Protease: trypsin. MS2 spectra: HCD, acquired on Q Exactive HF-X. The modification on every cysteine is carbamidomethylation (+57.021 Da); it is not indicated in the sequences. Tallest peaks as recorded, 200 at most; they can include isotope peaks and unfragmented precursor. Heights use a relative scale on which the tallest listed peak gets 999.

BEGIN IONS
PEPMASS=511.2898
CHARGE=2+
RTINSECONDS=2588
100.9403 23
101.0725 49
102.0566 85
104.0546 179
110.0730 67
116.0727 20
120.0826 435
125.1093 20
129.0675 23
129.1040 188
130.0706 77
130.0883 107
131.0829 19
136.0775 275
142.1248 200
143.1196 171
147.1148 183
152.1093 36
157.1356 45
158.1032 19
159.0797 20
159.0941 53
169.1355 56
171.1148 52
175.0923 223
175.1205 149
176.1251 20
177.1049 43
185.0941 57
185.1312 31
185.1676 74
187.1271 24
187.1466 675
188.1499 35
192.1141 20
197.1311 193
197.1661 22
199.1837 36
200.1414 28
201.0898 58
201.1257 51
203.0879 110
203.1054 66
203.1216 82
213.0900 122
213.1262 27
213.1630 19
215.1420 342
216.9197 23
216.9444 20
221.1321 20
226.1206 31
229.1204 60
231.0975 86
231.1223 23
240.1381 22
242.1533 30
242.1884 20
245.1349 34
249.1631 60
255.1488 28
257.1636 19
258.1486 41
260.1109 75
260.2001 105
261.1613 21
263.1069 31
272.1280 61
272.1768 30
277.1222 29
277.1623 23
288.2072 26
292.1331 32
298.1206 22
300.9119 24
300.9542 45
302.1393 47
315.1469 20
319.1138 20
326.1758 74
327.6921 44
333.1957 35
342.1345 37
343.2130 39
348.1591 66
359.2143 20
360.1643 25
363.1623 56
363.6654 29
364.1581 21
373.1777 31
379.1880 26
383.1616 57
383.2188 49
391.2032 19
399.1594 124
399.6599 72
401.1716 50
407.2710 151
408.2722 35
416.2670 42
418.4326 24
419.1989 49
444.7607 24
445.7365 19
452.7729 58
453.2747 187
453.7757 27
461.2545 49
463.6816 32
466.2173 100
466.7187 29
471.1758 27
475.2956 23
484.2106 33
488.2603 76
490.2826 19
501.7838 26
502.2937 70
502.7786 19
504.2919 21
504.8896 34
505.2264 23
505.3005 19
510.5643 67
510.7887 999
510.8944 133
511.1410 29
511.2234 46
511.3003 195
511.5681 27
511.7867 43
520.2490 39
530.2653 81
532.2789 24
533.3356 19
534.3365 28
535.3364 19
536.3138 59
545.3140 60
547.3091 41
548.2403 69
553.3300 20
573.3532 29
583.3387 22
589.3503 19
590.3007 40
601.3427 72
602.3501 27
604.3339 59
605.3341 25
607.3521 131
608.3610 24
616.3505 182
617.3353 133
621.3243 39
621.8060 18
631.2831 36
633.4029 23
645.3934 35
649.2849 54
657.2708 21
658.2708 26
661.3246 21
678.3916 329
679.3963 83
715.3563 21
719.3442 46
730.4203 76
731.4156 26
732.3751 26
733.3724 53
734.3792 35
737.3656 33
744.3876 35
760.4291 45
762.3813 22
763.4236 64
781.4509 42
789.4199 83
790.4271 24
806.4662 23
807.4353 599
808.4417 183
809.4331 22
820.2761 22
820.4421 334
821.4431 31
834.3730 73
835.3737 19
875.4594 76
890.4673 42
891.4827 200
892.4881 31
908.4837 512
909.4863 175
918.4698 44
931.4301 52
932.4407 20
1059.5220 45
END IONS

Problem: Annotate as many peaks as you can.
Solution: y1 at 147.1148, y2 at 260.2001, y3 at 407.2710, y4 at 536.3138, y5 at 607.3521, y6 at 678.3916, y7 at 807.4353, y8 at 908.4837, b2 at 215.1420, b7 at 762.3813, b8 at 875.4594, y1-H2O at 129.1040, y1-NH3 at 130.0883, y2-H2O at 242.1884, y7-H2O at 789.4199, y8-H2O at 890.4673, y8-H2O 2+ at 445.7365, b2-H2O at 197.1311, b3-H2O at 326.1758, a2 at 187.1466, a7 at 734.3792, p-NH3 2+ at 502.7786, int(EAA) at 272.1280, int(TEA) at 302.1393, int(AEF) at 348.1591, int(TEAA) at 373.1777, int(EAAE) at 401.1716, int(AAEF) at 419.1989, imm. E at 102.0566, imm. F at 120.0826, a2 isotope at 188.1499, y3 isotope at 408.2722, y5 isotope at 608.3610, y6 isotope at 679.3963, y7-H2O isotope at 790.4271, y7 isotope at 808.4417, y8 isotope at 909.4863

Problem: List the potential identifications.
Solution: ITEAAEFIK - confident, 99%
Looks chimeric with: MAGFAEQLR [z=2] - y1 at 175.1205, b2 at 203.0879, b3 at 260.1109, y2 at 288.2072, y3 at 416.2670, y4 at 545.3140, y5 at 616.3505, y6 at 763.4236, y7 at 820.4421, y8 at 891.4827